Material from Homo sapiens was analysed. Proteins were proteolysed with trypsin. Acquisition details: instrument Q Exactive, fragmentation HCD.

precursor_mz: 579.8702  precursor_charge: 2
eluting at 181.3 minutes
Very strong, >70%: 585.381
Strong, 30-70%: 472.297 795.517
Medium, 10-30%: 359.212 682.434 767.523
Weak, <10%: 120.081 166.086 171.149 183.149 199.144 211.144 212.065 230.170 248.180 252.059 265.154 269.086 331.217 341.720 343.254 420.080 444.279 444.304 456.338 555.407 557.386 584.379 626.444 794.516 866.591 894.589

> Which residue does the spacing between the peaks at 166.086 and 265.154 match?
That is a gap of 99.068, so it matches valine (V) (residue mass 99.068).

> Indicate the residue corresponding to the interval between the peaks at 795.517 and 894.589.
A gap of 99.072 fits valine (V), residue mass 99.068.

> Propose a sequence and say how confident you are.
[TMT6plex]-ELIPLVVF (confidence 99%)

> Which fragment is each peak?
585.38	b3
472.30	b2
795.52	b5
359.21	b1
682.43	b4
767.52	a5
230.17	tag ion
557.39	a3
166.09	y1
444.30	a2
265.15	y2
894.59	b6
120.08	Imm-F
211.14	internal-IP
183.15	internal-IP-CO
331.22	a1
171.15	internal-VV-CO
866.59	a6
199.14	internal-VV

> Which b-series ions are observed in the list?
b1, b2, b3, b4, b5 and b6.